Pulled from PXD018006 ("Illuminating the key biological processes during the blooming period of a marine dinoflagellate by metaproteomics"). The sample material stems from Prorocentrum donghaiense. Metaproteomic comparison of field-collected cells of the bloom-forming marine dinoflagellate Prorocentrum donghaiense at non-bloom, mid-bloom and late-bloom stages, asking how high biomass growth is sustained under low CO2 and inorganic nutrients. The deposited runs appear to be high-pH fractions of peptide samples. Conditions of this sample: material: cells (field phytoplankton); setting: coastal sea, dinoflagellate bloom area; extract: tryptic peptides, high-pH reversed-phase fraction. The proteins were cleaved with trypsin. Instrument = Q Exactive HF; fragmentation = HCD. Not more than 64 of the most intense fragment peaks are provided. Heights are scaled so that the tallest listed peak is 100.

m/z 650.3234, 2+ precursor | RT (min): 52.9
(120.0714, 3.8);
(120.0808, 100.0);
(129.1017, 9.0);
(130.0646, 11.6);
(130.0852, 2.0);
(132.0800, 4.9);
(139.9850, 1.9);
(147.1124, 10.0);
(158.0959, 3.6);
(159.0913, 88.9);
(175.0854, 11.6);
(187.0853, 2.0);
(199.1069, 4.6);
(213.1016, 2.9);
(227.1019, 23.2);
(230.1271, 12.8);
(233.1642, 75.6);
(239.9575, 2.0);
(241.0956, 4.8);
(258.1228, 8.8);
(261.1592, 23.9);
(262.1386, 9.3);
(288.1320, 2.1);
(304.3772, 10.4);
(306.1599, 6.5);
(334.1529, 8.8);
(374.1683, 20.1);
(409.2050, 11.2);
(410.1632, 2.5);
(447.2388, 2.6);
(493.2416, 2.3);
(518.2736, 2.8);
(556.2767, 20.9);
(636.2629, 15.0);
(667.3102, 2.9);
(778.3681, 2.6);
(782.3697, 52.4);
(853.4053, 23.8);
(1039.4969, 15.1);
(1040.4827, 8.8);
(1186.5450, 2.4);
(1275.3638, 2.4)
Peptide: IFWAPEFFDK (firm, 99%)
Precursor error: -1.0 ppm; Matched intensity: 86%; Backbone bonds with an ion: 8 of 9
Annotation: imm. F 120.0808, y1-H2O 129.1017, y1-NH3 130.0852, y1 147.1124, imm. W 159.0913, internal PE-CO 199.1069, internal PE 227.1019, internal WA-CO 230.1271, a2 233.1642, internal WA 258.1228, b2 261.1592, y2 262.1386, y5-H2O^2+ 334.1529, internal PEF 374.1683, y3 409.2050, b3 447.2388, b4 518.2736, y4 556.2767, internal PEFFD 636.2629, y5-H2O 667.3102, y6 782.3697, y7 853.4053, y8 1039.4969, y9 1186.5450